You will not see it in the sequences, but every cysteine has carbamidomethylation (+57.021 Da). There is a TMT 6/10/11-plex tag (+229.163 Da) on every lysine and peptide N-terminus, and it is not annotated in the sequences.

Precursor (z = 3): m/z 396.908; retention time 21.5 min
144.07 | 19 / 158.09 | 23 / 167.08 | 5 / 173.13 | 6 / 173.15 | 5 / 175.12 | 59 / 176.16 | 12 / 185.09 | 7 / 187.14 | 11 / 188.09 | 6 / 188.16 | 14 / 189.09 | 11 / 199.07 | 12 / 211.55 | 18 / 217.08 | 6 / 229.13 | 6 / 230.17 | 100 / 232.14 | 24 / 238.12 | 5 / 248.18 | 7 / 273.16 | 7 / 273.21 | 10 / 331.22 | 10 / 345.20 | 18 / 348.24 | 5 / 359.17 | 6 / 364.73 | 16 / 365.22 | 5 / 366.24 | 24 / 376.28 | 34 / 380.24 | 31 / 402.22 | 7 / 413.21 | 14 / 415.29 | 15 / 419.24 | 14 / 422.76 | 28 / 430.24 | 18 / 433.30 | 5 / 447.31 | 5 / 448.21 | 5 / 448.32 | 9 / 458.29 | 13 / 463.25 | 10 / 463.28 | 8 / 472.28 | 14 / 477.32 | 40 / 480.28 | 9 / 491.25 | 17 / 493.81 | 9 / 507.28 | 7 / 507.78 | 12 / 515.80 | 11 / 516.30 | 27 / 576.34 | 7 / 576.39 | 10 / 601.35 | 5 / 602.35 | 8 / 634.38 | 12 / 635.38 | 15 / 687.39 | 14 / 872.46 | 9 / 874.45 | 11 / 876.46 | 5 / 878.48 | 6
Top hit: DGKPSAR, confident, 98%
Molecular formula: C45[13C]8H91N13[15N]2O15; Calculated monoisotopic mass: 1187.7028 Da; Matched intensity: 35%; Bond coverage: 5 of 6; Source protein: Pyridoxine-5'-phosphate oxidase (Pnpo, Q91XF0); Position in protein: 89-95; Measured neutral mass: 1187.702 Da
Labelled peaks:
y1-NH3	158.09
y1	175.12
y2-NH3	229.13
tag ion	230.17
b1	345.20
b3(2+)	380.24
b2	402.22
y4-NH3	413.21
y6(2+)	422.76
y4	430.24
b5-H2O(2+)	463.28
b5(2+)	472.28

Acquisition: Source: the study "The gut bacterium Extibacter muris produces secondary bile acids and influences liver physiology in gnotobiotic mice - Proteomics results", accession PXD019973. Taxonomy: Mus musculus. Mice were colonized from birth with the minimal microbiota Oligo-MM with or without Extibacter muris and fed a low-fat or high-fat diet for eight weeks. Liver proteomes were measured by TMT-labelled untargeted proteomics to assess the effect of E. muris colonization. Sample details: material: liver. For digestion, trypsin was used. Mass spectrometer: Q Exactive HF.